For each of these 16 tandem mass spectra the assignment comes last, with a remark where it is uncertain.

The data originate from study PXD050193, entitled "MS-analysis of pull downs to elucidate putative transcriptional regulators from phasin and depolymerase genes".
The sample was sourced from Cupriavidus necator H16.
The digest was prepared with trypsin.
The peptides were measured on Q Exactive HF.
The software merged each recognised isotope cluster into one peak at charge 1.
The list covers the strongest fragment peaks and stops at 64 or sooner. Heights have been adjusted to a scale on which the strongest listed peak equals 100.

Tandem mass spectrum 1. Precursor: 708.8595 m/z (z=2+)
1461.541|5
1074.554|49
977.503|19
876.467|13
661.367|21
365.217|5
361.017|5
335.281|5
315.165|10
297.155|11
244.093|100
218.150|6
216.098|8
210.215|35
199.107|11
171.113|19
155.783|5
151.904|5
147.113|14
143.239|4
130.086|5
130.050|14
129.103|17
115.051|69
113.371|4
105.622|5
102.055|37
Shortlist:
1. GGEVPTGGTPAQFAK (secure, 99%)
Calculated mass: 1415.7045 Da | Precursor error: -0.0 ppm | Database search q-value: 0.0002
Assignments: 244.093 -> b3, 115.051 -> b2, 1074.554 -> y11, 102.055 -> immonium E, 661.367 -> y6, 171.113 -> int. PT-CO, 977.503 -> y10, 129.103 -> y1-H2O, 147.113 -> y1, 876.467 -> y9, 297.155 -> int. PAQ, 199.107 -> int. PT, 216.098 -> a3, 218.150 -> y2, 365.217 -> y3, 130.086 -> y1-NH3

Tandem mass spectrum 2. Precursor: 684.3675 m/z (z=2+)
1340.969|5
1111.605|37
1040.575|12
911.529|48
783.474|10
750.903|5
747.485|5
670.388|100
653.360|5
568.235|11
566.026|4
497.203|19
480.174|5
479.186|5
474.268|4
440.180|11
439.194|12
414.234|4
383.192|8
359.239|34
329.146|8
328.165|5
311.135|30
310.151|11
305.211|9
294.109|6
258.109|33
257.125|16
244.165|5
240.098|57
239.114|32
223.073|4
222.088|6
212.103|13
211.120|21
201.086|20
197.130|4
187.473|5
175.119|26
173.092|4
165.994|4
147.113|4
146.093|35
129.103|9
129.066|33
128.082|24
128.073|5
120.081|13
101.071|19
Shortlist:
1. QQAEGAIPVDAIR (secure, 99%)
Calculated mass: 1366.7205 Da | Precursor error: -0.0 ppm | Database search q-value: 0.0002
Assignments: 670.388 -> y6, 240.098 -> b2-NH3, 911.529 -> y9, 1111.605 -> y11, 359.239 -> y3, 258.109 -> int. AEG, 129.066 -> int. GA, 239.114 -> b2-H2O, 311.135 -> b3-NH3, 175.119 -> y1, 201.086 -> int. AE, 497.203 -> b5-NH3, 101.071 -> a1, 257.125 -> b2, 1040.575 -> y10, 439.194 -> b4-H2O, 310.151 -> b3-H2O, 568.235 -> b6-NH3, 440.180 -> b4-NH3, 783.474 -> y7, 383.192 -> int. PVDA, 329.146 -> int. QAE, 328.165 -> b3, 653.360 -> y6-NH3, 173.092 -> int. AE-CO, 197.130 -> int. PV, 474.268 -> y4

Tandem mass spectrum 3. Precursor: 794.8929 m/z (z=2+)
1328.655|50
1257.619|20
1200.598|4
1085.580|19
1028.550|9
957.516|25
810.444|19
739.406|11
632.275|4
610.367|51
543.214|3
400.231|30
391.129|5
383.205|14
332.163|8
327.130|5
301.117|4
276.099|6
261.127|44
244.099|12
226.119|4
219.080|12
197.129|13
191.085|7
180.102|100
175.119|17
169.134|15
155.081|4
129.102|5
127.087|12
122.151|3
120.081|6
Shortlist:
1. IM(ox)AGDGAFAEPLPQR (secure, 99%)
Calculated mass: 1587.7715 Da | Precursor error: -0.2 ppm | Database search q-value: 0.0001
Assignments: 610.367 -> y5, 1328.655 -> y13, 261.127 -> b2, 400.231 -> y3, 957.516 -> y8, 1257.619 -> y12, 810.444 -> y7, 1085.580 -> y10, 175.119 -> y1, 383.205 -> y3-NH3, 197.129 -> b2-CH4SO, 219.080 -> int. M(ox)A, 739.406 -> y6, 1028.550 -> y9, 332.163 -> b3, 191.085 -> int. M(ox)A-CO, 120.081 -> immonium F, 276.099 -> int. M(ox)AG, 391.129 -> int. M(ox)AGD, 226.119 -> int. PQ, 1200.598 -> y11, 632.275 -> b7

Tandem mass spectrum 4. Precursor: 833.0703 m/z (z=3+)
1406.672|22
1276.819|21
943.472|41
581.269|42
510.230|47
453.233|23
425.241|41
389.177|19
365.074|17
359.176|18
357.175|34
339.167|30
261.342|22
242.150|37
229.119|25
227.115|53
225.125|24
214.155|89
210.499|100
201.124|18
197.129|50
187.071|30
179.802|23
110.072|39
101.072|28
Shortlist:
1. QLDLLGEEAAAQDAEPHKAPGEHA (probable, 90%)
Calculated mass: 2496.1881 Da | Precursor error: +0.4 ppm | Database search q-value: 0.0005
Assignments: 214.155 -> a2, 227.115 -> y2, 510.230 -> y5, 581.269 -> y6, 943.472 -> y9, 110.072 -> immonium H, 242.150 -> b2, 357.175 -> b3, 187.071 -> int. GE, 339.167 -> b3-H2O, 101.072 -> a1, 229.119 -> int. LD, 225.125 -> b2-NH3, 453.233 -> b4-NH3, 201.124 -> int. LD-CO

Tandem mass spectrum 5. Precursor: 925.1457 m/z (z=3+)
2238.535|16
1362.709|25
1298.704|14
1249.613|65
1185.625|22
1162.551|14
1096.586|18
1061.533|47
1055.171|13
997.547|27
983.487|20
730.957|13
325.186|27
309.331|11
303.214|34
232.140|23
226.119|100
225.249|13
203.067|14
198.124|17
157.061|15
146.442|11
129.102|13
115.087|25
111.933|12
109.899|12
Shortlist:
1. SDIPQVM(ox)NGLGVAIISTPQGLM(ox)TDRK (uncertain, 60%)
2. none of these (uncertain, 40%)
Assignments: 1249.613 -> y11, 1061.533 -> y9, 303.214 -> y2, 997.547 -> y9-CH4SO, 325.186 -> int. PQV, 1362.709 -> y12, 1185.625 -> y11-CH4SO, 203.067 -> b2, 1298.704 -> y12-CH4SO, 129.102 -> y1-H2O

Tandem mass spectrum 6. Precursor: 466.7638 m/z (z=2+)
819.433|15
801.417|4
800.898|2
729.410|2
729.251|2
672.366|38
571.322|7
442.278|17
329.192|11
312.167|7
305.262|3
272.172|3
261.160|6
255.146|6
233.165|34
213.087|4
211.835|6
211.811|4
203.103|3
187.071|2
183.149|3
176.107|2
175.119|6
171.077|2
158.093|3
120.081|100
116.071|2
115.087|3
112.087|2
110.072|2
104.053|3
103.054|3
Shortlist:
1. LFTELGPR (secure, 99%)
Calculated mass: 931.5127 Da | Precursor error: +0.4 ppm | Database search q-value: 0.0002
Assignments: 120.081 -> immonium F, 672.366 -> y6, 233.165 -> a2, 442.278 -> y4, 819.433 -> y7, 329.192 -> y3, 312.167 -> y3-NH3, 571.322 -> y5, 261.160 -> b2, 175.119 -> y1, 255.146 -> y2-NH3, 801.417 -> y7-H2O, 158.093 -> y1-NH3, 272.172 -> y2, 112.087 -> immonium R-NH3

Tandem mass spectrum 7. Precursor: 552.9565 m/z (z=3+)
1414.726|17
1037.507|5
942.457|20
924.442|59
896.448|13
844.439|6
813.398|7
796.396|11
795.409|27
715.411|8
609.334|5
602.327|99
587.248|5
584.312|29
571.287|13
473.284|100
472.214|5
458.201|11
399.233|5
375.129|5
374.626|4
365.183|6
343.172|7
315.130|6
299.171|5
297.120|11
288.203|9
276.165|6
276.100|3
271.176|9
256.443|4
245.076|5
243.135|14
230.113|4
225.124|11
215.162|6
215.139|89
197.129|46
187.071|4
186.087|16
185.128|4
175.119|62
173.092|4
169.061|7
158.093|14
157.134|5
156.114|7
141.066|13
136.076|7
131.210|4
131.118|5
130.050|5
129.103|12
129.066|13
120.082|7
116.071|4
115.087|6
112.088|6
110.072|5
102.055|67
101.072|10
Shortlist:
1. ELLDRADEIEGQLR (secure, 99%)
Calculated mass: 1655.8479 Da | Precursor error: -0.1 ppm | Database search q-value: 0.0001
Assignments: 473.284 -> y4, 602.327 -> y5, 215.139 -> a2, 102.055 -> a1, 175.119 -> y1, 924.442 -> b8-H2O, 584.312 -> y5-H2O, 795.409 -> b7-H2O, 942.457 -> b8, 1414.726 -> y12, 186.087 -> int. GQ, 158.093 -> y1-NH3, 243.135 -> b2, 225.124 -> b2-H2O, 458.201 -> int. DRAD, 297.120 -> int. EGQ-H2O, 101.072 -> immonium Q, 271.176 -> y2-NH3, 288.203 -> y2, 715.411 -> y6, 343.172 -> int. DRA, 315.130 -> int. EGQ, 112.088 -> immonium R-NH3, 609.334 -> b5-H2O, 245.076 -> int. DE, 399.233 -> y3-NH3, 299.171 -> int. GQL, 472.214 -> int. RADE, 187.071 -> int. AD

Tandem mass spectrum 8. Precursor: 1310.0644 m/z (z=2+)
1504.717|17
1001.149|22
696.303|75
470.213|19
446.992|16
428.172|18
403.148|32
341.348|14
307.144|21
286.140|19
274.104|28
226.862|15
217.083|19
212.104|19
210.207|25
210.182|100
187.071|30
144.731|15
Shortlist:
1. TDGEVADPNSEIAFTM(ox)QTPEYC(cam)K (probable, 90%)
Calculated mass: 2618.1152 Da | Precursor error: -0.4 ppm | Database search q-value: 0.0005
Assignments: 696.303 -> y5, 403.148 -> b4, 274.104 -> b3, 307.144 -> y2, 470.213 -> y3, 217.083 -> b2, 286.140 -> int. GEV

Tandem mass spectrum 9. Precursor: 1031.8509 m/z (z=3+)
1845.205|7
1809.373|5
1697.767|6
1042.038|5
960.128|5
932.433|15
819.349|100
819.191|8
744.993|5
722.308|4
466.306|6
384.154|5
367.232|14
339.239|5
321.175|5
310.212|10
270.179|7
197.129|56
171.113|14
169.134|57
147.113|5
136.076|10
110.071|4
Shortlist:
1. LGVPVIGVVDTNHSPEGIDYVIPGNDDSSK (probable, 90%)
Calculated mass: 3092.5302 Da | Precursor error: +0.2 ppm | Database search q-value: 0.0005
Assignments: 819.349 -> y8, 169.134 -> int. VP-CO, 197.129 -> int. VP, 932.433 -> y9, 367.232 -> b4, 171.113 -> b2, 136.076 -> immonium Y, 310.212 -> int. PVI, 270.179 -> b3, 466.306 -> b5, 339.239 -> a4, 384.154 -> int. PGND, 321.175 -> y3, 147.113 -> y1, 722.308 -> y7, 110.071 -> immonium H

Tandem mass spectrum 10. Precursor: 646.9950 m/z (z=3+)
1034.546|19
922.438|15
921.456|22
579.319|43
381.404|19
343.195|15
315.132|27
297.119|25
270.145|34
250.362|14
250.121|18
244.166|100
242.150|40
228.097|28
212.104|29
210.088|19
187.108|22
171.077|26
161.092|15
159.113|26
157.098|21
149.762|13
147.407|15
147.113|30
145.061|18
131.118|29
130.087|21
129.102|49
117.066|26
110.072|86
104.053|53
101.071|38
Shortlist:
1. GSTSVLQTMINNNPTHPK (probable, 90%)
Calculated mass: 1937.9629 Da | Precursor error: +0.1 ppm | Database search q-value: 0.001
Assignments: 244.166 -> y2, 110.072 -> immonium H, 104.053 -> immonium M, 129.102 -> y1-H2O, 242.150 -> int. LQ, 101.071 -> immonium Q, 147.113 -> y1, 212.104 -> int. NP, 228.097 -> b3-H2O, 315.132 -> b4-H2O, 117.066 -> a2, 159.113 -> int. SV-CO, 921.456 -> y8, 187.108 -> int. SV, 130.087 -> y1-NH3, 1034.546 -> y9, 145.061 -> b2, 343.195 -> int. LQT

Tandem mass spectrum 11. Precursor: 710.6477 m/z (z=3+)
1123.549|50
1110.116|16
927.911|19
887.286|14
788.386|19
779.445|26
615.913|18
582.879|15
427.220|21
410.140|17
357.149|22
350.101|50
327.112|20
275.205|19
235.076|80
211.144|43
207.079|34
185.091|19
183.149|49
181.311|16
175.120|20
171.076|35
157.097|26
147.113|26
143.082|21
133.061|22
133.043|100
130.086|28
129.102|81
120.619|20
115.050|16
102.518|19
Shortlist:
1. M(ox)SDAPLTDC(cam)PSC(cam)GTAGAFKK (probable, 90%)
Calculated mass: 2128.9228 Da | Precursor error: -0.7 ppm | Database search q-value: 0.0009
Assignments: 133.043 -> immonium C(cam), 129.102 -> y1-H2O, 235.076 -> b2, 350.101 -> b3, 1123.549 -> y11, 171.076 -> b2-CH4SO, 207.079 -> a2, 130.086 -> y1-NH3, 779.445 -> y8, 147.113 -> y1, 427.220 -> int. PLTD, 275.205 -> y2

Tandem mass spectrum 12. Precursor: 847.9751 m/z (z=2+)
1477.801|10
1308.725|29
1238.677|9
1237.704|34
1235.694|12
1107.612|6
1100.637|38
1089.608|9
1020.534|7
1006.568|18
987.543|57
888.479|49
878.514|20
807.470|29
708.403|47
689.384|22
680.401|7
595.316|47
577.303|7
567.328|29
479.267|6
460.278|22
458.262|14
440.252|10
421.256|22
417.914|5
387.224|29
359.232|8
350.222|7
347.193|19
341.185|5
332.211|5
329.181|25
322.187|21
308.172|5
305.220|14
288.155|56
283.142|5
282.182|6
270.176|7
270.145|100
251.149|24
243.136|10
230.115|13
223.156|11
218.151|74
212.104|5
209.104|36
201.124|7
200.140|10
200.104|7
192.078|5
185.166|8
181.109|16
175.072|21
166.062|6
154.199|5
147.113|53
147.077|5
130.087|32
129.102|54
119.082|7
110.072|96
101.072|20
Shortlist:
1. SSLVAHLVAQTQLEAK (secure, 99%)
Calculated mass: 1693.9363 Da | Precursor error: -0.4 ppm | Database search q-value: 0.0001
Assignments: 270.145 -> b3-H2O, 110.072 -> immonium H, 218.151 -> y2, 987.543 -> y9, 288.155 -> b3, 129.102 -> y1-H2O, 147.113 -> y1, 888.479 -> y8, 708.403 -> b7, 595.316 -> b6, 1100.637 -> y10, 209.104 -> int. AH, 1237.704 -> y11, 130.087 -> y1-NH3, 1308.725 -> y12, 807.470 -> b8, 387.224 -> b4, 567.328 -> a6, 329.181 -> y3-H2O, 251.149 -> int. HL, 421.256 -> int. LVAH, 460.278 -> y4, 689.384 -> y6, 175.072 -> b2, 322.187 -> int. AHL, 101.072 -> immonium Q, 878.514 -> b9, 347.193 -> y3, 1006.568 -> b10, 181.109 -> int. AH-CO, 458.262 -> b5, 230.115 -> int. QT, 1235.694 -> b12, 223.156 -> int. HL-CO, 1477.801 -> b14, 243.136 -> int. LE, 200.140 -> y2-H2O, 440.252 -> b5-H2O, 1089.608 -> b11-H2O, 359.232 -> a4, 200.104 -> int. AQ, 201.124 -> y2-NH3, 577.303 -> b6-H2O, 1107.612 -> b11, 147.077 -> a2, 308.172 -> int. VAH, 212.104 -> int. QT-H2O

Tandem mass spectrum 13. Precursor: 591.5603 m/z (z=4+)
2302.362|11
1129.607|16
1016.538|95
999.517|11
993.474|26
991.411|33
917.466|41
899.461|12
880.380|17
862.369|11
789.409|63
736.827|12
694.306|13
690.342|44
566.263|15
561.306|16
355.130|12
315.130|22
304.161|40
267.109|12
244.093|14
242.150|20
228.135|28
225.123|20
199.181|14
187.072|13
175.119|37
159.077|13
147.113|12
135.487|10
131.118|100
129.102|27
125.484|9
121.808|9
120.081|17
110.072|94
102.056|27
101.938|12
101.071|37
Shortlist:
1. IQDALHEGQELIVQVEKEER (probable, 90%)
Calculated mass: 2362.2129 Da | Precursor error: -0.3 ppm | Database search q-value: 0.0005
Assignments: 1016.538 -> y8, 110.072 -> immonium H, 789.409 -> y6, 690.342 -> y5, 917.466 -> y7, 304.161 -> y2, 175.119 -> y1, 101.071 -> immonium Q, 228.135 -> int. VQ, 102.056 -> immonium E, 315.130 -> int. QDA, 225.123 -> b2-NH3, 242.150 -> b2, 244.093 -> int. QD, 159.077 -> int. DA-CO, 187.072 -> int. DA, 267.109 -> int. HE, 899.461 -> y7-H2O, 999.517 -> y8-NH3

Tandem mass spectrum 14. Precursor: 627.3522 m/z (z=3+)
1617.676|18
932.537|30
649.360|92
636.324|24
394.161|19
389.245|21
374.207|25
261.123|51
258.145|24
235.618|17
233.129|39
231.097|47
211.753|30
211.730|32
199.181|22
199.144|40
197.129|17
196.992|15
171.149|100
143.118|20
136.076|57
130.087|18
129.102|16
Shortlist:
1. VVTEYLTAAGLLPYLEK (probable, 90%)
Calculated mass: 1879.0343 Da | Precursor error: +0.3 ppm | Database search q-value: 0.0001
Assignments: 171.149 -> a2, 649.360 -> y5, 136.076 -> immonium Y, 261.123 -> int. PY, 231.097 -> int. TE, 199.144 -> b2, 233.129 -> int. PY-CO, 932.537 -> y8, 374.207 -> int. LPY, 258.145 -> y2-H2O, 389.245 -> y3, 394.161 -> int. TEY, 130.087 -> y1-NH3, 129.102 -> y1-H2O

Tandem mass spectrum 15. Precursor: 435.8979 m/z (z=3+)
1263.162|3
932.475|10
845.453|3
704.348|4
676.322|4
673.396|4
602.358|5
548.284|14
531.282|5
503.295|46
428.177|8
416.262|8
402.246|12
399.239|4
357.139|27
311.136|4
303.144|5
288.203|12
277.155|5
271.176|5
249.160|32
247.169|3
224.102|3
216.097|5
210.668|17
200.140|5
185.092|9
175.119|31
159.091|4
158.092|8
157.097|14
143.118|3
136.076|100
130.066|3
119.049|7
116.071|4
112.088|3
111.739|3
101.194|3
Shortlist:
1. YLPSGDAVTNIR (secure, 99%)
Calculated mass: 1304.6725 Da | Precursor error: -0.5 ppm | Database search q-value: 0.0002
Assignments: 136.076 -> immonium Y, 503.295 -> y4, 249.160 -> a2, 175.119 -> y1, 357.139 -> int. PSGD, 157.097 -> int. PS-CO, 402.246 -> y3, 288.203 -> y2, 932.475 -> y9, 185.092 -> int. PS, 158.092 -> y1-NH3, 428.177 -> int. PSGDA, 602.358 -> y5, 271.176 -> y2-NH3, 216.097 -> int. TN, 277.155 -> b2, 673.396 -> y6, 112.088 -> immonium R-NH3, 845.453 -> y8

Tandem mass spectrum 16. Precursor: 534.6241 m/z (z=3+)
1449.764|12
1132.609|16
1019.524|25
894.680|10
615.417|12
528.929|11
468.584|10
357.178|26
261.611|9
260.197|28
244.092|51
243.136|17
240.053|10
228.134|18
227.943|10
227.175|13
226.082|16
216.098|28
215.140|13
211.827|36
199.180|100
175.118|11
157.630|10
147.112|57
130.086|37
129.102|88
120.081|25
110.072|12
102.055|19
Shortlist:
1. LLNEIEC(cam)DKAGVIK (probable, 90%)
Calculated mass: 1600.8494 Da | Precursor error: +0.6 ppm | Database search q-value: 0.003
Assignments: 199.180 -> a2, 129.102 -> y1-H2O, 147.112 -> y1, 130.086 -> y1-NH3, 260.197 -> y2, 357.178 -> int. LNE, 1019.524 -> y9, 102.055 -> immonium E, 228.134 -> int. AGV, 1132.609 -> y10, 227.175 -> b2, 615.417 -> y6